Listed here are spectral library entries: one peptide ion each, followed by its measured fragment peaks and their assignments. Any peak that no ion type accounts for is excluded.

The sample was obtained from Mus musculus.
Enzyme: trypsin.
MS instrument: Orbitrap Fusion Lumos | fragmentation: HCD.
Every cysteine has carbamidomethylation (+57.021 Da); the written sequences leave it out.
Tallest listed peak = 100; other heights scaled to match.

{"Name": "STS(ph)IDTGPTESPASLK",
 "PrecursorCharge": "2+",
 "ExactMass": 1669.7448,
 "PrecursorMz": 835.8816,
 "peak_list": [[147.113, 19, "y1"], [171.076, 14, "b2-H2O"], [189.087, 34, "b2"], [217.083, 13, "internal-DT"], [258.108, 33, "b3-H3PO4"], [260.198, 21, "y2"], [347.230, 21, "y3"], [371.196, 13, "b4-H3PO4"], [465.250, 12, "y9 2+"], [515.319, 88, "y5"], [602.349, 52, "y6"], [731.398, 12, "y7"], [832.434, 24, "y8"], [911.479, 13, "y9-H2O"], [929.493, 97, "y9"], [986.515, 100, "y10"], [1069.553, 11, "y11-H2O"], [1087.561, 78, "y11"], [1184.583, 30, "y12-H2O"], [1202.587, 74, "y12"]]}
Assignment confidence: 95%

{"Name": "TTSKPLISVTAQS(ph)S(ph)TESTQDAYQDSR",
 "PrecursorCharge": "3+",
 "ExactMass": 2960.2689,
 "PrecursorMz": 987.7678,
 "peak_list": [[173.092, 10, "internal-TA"], [175.119, 17, "y1"], [183.149, 16, "internal-PL-CO"], [185.092, 11, "b2-H2O"], [198.123, 8, "internal-SK-H2O"], [200.103, 8, "internal-AQ"], [203.103, 8, "b2"], [211.144, 25, "internal-PL"], [216.134, 46, "internal-SK"], [230.115, 10, "internal-TQ"], [244.095, 7, "internal-QD"], [262.151, 100, "y2"], [272.125, 13, "b3-H2O"], [324.229, 22, "internal-PLI"], [377.179, 32, "y3"], [411.264, 9, "internal-PLIS"], [418.230, 8, "b4"], [452.326, 9, "internal-KPLI"], [505.237, 49, "y4"], [628.364, 9, "b6"], [668.301, 50, "y5"], [739.340, 71, "y6"], [741.454, 21, "b7"], [828.485, 14, "b8"], [854.365, 71, "y7"], [927.552, 9, "b9"], [965.395, 20, "y8-NH3"], [982.426, 38, "y8"], [1010.587, 8, "b10-H2O"], [1028.605, 9, "b10"], [1083.474, 48, "y9"], [1099.636, 10, "b11"], [1152.504, 13, "y10-H2O"], [1170.504, 81, "y10"], [1227.695, 9, "b12"], [1281.533, 9, "y11-H2O"], [1282.521, 9, "y11-NH3"], [1299.547, 20, "y11"], [1400.593, 9, "y12"]]}
Assignment confidence: 90%
Next best: TTSKPLISVTAQS(ph)ST(ph)ESTQDAYQDSR (5%)

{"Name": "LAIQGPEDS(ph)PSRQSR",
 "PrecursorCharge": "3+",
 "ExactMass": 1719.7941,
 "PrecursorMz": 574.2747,
 "peak_list": [[157.133, 23, "a2"], [175.119, 19, "y1"], [185.128, 27, "b2"], [242.149, 10, "internal-IQ"], [365.702, 22, "y6 2+"], [400.213, 13, "y7-H3PO4 2+"], [449.203, 6, "y7 2+"], [457.725, 11, "y8-H3PO4 2+"], [570.774, 28, "y10-H3PO4 2+"], [599.285, 100, "y11-H3PO4 2+"], [619.763, 11, "y10 2+"], [639.766, 7, "y11-NH3 2+"], [648.275, 38, "y11 2+"], [663.312, 16, "y12-H3PO4 2+"], [663.808, 17, "y12-H3PO4 2+ 13C"], [703.791, 39, "y12-NH3 2+"], [719.856, 29, "y13-H3PO4 2+"], [730.399, 6, "y6"], [755.369, 21, "y14-H3PO4 2+"], [768.842, 6, "y13 2+"], [769.349, 7, "y13 2+ 13C"], [804.361, 5, "y14 2+"], [804.862, 7, "y14 2+ 13C"], [897.403, 7, "y7"]]}
Assignment confidence: 98%